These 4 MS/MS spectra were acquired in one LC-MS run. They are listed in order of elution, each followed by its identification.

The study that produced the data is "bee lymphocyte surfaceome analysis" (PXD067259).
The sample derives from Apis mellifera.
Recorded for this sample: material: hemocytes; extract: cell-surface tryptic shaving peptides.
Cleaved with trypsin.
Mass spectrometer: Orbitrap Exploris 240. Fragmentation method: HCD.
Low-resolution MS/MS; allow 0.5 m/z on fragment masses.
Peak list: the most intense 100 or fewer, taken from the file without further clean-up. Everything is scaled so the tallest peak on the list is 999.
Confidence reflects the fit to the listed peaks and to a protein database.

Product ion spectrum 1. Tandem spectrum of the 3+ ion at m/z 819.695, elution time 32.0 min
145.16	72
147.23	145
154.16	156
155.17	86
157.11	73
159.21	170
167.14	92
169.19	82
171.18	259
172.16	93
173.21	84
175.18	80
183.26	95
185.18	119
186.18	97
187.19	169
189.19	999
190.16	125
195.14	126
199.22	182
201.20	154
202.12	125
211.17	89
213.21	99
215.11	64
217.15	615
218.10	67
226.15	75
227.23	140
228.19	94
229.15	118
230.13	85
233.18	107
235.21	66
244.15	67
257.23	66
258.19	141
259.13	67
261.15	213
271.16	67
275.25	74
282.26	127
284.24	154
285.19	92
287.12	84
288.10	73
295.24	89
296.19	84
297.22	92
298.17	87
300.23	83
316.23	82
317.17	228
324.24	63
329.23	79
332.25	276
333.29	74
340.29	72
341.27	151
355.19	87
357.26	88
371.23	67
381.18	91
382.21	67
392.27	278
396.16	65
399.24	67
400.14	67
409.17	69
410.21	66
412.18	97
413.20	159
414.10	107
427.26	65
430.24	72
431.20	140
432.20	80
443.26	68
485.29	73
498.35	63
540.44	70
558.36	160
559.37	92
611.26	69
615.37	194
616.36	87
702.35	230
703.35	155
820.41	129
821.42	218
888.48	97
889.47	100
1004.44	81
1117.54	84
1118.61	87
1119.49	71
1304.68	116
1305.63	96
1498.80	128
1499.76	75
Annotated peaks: 147.23 y1+ +K, 275.25 y2+ +Q, 332.25 y3+ +G, 558.36 y5+ +PE, 615.37 y6+ +G, 702.35 y7+ +S, 888.48 y8+ +W, 1117.54 y10+ +ND, 217.15 b2+ +SE, 257.23 y2-H2O+, 258.19 y2-NH3+, 443.26 y4-H2O+, 199.22 b2-H2O+, 189.19 a2+, 159.21 W immonium, 616.36 y6+ 13C
Plausible peptides:
1. SESGGNDVTLGHWNDWSGPEGQK - 90%

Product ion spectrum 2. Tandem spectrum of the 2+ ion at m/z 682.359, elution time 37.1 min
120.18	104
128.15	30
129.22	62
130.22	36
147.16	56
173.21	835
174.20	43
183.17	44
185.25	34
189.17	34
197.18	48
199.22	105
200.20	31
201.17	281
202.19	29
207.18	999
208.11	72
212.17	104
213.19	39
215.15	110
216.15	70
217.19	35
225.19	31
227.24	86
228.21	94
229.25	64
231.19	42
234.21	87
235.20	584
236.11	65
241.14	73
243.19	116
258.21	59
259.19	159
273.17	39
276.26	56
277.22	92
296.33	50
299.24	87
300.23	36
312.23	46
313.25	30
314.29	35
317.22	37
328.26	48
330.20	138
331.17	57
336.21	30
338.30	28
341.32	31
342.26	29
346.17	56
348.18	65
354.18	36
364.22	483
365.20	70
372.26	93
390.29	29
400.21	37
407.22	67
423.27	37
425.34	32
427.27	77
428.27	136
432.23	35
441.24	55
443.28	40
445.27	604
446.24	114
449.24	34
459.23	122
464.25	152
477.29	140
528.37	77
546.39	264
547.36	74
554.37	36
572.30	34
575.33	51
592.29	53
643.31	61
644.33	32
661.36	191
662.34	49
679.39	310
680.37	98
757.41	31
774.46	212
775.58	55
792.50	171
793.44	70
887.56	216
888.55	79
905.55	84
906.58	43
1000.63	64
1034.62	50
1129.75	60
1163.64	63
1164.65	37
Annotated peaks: 147.16 y1+ +K, 234.21 y2+ +S, 348.18 y3+ +N, 445.27 y4+ +P, 546.39 y5+ +T, 661.36 y6+ +D, 774.46 y7+ +L, 887.56 y8+ +L, 1000.63 y9+ +I, 1129.75 y10+ +E, 235.20 b2+ +SF, 364.22 b3+ +E, 477.29 b4+ +I, 129.22 y1-H2O+, 330.20 y3-H2O+, 427.27 y4-H2O+, 428.27 y4-NH3+, 528.37 y5-H2O+, 643.31 y6-H2O+, 757.41 y7-NH3+, 346.17 b3-H2O+, 459.23 b4-H2O+, 572.30 b5-H2O+, 207.18 a2+, 336.21 a3+, 449.24 a4+, 120.18 F immonium, 365.20 b3+ 13C, 446.24 y4+ 13C, 547.36 y5+ 13C, 662.34 y6+ 13C, 775.58 y7+ 13C, 888.55 y8+ 13C
Plausible peptides:
1. SFEILLDTPNSK - 99%

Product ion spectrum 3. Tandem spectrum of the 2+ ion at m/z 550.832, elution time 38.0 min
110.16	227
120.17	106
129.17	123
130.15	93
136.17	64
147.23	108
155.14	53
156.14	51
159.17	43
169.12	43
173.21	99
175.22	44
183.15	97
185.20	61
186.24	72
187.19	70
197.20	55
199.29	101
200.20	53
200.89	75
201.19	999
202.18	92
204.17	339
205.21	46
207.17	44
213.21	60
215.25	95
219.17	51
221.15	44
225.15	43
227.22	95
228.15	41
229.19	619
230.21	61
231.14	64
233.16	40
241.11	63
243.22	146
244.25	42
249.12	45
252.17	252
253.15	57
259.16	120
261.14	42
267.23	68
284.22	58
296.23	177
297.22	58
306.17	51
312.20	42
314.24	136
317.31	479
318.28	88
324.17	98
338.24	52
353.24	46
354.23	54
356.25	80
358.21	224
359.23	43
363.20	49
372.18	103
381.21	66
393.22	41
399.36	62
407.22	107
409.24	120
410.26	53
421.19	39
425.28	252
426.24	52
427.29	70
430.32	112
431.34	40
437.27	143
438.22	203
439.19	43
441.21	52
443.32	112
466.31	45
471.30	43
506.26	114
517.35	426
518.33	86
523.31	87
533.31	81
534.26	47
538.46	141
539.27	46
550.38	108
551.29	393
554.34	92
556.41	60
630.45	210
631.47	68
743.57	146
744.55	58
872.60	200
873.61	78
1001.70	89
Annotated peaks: 147.23 y1+ +K, 204.17 y2+ +G, 317.31 y3+ +I, 430.32 y4+ +I, 517.35 y5+ +S, 259.16 y5++, 630.45 y6+ +I, 743.57 y7+ +L, 872.60 y8+ +E, 1001.70 y9+ +E, 229.19 b2+ +VE, 358.21 b3+ +E, 471.30 b4+ +L, 129.17 y1-H2O+, 186.24 y2-H2O+, 201.19 a2+, 443.32 a4+, 556.41 a5+, 359.23 b3+ 13C, 431.34 y4+ 13C, 518.33 y5+ 13C, 631.47 y6+ 13C, 744.55 y7+ 13C, 873.61 y8+ 13C
Plausible peptides:
1. VEELISIIGK - 99%

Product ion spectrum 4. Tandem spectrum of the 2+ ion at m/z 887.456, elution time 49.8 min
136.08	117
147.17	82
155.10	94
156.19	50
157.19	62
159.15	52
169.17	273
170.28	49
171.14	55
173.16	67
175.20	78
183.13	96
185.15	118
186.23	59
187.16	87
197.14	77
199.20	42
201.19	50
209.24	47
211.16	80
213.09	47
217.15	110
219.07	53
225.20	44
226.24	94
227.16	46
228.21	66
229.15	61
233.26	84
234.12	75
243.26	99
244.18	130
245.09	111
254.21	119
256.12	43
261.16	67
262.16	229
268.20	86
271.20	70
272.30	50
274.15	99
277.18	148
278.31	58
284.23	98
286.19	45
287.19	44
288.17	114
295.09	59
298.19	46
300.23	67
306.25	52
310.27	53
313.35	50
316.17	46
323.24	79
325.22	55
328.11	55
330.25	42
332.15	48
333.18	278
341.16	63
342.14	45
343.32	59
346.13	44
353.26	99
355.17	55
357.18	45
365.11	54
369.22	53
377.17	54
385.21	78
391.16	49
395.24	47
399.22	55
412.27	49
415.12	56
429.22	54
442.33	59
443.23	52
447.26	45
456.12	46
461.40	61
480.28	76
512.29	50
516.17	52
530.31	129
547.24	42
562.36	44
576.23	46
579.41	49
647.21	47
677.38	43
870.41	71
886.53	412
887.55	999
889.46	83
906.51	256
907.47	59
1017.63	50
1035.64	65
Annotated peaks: 147.17 y1+ +K, 906.51 y8+, 1035.64 y9+ +E, 157.19 b2+ +VG, 254.21 b3+ +P, 353.26 b4+ +V, 313.35 y3-H2O+, 226.24 a3+, 325.22 a4+, 412.27 a5+, 159.15 W immonium, 907.47 y8+ 13C
Plausible peptides:
1. VGPVSWLEPFTDDAIK - 90%